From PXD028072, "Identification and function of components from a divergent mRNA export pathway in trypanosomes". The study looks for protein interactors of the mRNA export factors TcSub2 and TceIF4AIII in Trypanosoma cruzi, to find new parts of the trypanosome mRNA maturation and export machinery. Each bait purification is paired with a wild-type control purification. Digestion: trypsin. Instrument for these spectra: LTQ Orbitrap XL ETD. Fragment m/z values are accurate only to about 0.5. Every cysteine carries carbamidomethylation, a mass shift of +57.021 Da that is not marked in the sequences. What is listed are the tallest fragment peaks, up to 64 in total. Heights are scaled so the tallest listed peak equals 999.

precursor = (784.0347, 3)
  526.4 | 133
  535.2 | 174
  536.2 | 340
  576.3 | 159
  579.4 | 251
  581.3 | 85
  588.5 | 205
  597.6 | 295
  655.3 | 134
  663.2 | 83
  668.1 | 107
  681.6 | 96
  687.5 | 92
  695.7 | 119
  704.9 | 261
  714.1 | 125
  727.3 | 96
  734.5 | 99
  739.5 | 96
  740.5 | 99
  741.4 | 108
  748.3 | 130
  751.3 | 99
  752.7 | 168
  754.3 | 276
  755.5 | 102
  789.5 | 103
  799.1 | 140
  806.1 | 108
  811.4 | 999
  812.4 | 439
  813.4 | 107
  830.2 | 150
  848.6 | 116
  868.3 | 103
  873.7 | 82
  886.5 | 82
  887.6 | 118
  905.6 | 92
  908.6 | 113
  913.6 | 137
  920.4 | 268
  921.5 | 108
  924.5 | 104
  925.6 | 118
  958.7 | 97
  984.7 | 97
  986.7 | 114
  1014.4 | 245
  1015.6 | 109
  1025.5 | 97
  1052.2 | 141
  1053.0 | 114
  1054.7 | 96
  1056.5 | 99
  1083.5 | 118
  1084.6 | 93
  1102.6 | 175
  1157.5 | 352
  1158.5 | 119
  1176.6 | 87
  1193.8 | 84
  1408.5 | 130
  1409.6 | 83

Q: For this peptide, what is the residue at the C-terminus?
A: That is lysine (K).

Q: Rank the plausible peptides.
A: YTANEFSQDTPATIGVEFMTK, probability 99%

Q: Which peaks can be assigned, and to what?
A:
* 811.4 = y7
* 812.4 = y7 isotope
* 1157.5 = b10
* 597.6 = y11^2
* 754.3 = y6
* 579.4 = b10^2
* 1102.6 = b20^2
* 1052.2 = b19^2
* 799.1 = b15^2
* 655.3 = y5
* 526.4 = y4
* 714.1 = b13^2
* 1158.5 = b10 isotope
* 848.6 = b16^2
* 986.7 = b18^2
* 924.5 = y8
* 1056.5 = b9
* 1025.5 = y9
* 1176.6 = y11-NH3
* 663.2 = b12^2
* 886.5 = y16^2

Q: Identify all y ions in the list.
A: y4, y5, y6, y7, y8, y9, y11 and y16.

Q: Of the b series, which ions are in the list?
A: b9, b10, b12, b13, b15, b16, b18, b19 and b20.

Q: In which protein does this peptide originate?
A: Small GTP-binding protein Rab11 (TCDM_03285, V5BJM4), residues 71 to 91.